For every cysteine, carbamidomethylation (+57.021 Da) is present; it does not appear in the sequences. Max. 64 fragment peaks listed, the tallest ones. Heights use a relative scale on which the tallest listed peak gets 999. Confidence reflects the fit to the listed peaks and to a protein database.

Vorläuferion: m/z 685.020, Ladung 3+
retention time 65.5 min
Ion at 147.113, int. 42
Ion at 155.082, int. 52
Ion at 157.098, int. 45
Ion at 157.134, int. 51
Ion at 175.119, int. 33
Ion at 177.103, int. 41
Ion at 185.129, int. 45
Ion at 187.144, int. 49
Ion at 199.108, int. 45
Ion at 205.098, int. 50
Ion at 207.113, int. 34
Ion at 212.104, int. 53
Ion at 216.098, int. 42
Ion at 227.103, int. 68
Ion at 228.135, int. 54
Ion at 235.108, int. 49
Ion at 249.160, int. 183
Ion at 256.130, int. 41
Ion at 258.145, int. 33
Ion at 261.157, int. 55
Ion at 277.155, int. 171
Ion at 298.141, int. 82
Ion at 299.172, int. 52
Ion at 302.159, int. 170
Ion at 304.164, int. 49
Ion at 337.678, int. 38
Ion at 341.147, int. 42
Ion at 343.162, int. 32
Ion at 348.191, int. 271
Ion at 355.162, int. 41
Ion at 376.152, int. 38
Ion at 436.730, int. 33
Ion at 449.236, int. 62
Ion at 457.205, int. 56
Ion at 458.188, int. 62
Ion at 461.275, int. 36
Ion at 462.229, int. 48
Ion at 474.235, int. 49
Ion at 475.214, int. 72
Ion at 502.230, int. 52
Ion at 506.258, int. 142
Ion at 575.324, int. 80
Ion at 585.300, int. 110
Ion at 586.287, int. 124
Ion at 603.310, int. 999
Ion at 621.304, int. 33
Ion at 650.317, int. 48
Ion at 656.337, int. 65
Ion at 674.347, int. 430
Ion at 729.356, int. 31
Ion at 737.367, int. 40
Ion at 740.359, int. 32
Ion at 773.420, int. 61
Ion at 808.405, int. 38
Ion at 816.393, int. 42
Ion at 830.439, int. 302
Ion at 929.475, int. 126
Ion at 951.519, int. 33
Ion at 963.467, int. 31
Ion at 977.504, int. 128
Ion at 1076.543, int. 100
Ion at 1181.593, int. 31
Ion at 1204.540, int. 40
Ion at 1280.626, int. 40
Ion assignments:
147.113	y_1+ +K
261.157	y_2+ +N
449.236	y_4+ +TS
506.258	y_5+ +G
603.310	y_6+ +P
302.159	y_6++
674.347	y_7+ +A
337.678	y_7++
773.420	y_8+ +V
830.439	y_9+ +G
977.504	y_10+ +F
1181.593	y_12+ +GF
277.155	b_2+ +LY
348.191	b_3+ +A
461.275	b_4+ +I
575.324	b_5+ +N
929.475	b_9+
1076.543	b_10+ +F
1280.626	b_12+ +FG
585.300	y_6-H2O+
586.287	y_6-NH3+
656.337	y_7-H2O+
249.160	a_2+
155.082	PG internal
157.098	GV internal
157.134	AI-CO internal
177.103	GF-CO internal
185.129	AI internal
199.108	PE-CO internal
205.098	GF internal
207.113	YA-CO internal
212.104	NP internal
227.103	PE internal
228.135	IN internal
235.108	YA internal
256.130	PGT internal
298.141	PEA internal
299.172	AIN internal
304.164	FGV internal
341.147	NPE internal
343.162	PGTS internal
355.162	PEAG internal
457.205	PGTSN internal
502.230	PEAGF internal
Potential peptides:
1. LYAINPEAGFFGVAPGTSNK 99%
PTMs: none
Explained intensity: 85%
Backbone bonds with an ion: 15 of 19
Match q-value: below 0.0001
Neutral mass: 2052.038 Da

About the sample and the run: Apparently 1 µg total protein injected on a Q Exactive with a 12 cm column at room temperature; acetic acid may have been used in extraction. Protein cleavage by trypsin. MS/MS fragmentation: HCD.